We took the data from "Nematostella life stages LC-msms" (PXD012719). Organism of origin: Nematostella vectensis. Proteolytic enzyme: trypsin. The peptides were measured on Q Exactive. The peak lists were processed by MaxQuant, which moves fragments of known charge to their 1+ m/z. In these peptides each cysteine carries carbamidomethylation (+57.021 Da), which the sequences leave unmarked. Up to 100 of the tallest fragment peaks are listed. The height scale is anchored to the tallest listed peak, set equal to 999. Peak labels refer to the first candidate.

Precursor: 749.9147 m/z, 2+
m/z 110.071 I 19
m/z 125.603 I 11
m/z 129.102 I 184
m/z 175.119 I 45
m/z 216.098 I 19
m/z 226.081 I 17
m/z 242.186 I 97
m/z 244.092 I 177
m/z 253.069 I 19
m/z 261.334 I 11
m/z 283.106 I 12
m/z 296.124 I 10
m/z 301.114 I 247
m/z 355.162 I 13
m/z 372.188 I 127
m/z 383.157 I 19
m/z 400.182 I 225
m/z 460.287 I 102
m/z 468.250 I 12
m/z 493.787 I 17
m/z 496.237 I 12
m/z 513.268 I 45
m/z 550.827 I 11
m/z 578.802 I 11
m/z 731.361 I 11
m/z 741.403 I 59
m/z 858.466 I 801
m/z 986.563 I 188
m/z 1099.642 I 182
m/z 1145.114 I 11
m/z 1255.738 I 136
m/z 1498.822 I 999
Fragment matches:
y1 +R: 175.119
y4 +ITA: 460.287
y8: 858.466
y9 +K: 986.563
y9++: 493.787
y10 +L: 1099.642
y12 +GV: 1255.738
b2 +NE: 244.092
b3 +G: 301.114
b4 +V: 400.182
b5 +L: 513.268
b2-H2O: 226.081
b3-H2O: 283.106
b4-NH3: 383.157
b5-NH3: 496.237
a2: 216.098
a4: 372.188
precursor-NH3++: 741.403
precursor: 1498.822
int(LK): 242.186
Peptide call: NEGVLKPSVDITAR, firm
PTMs: none
Elemental formula: C64H111N19O22
Calculated mass: 1497.8151 Da
Precursor error: -0.2 ppm
Backbone bonds with an ion: 7 of 13
Source protein: C2 domain-containing protein (NEMVEDRAFT_v1g98802, A7RZG6)
Location: 1581-1594
Organism: Nematostella vectensis
Neutral mass: 1497.815 Da
Stretches of unproven order: N1-E2, P7-D10, I11-A13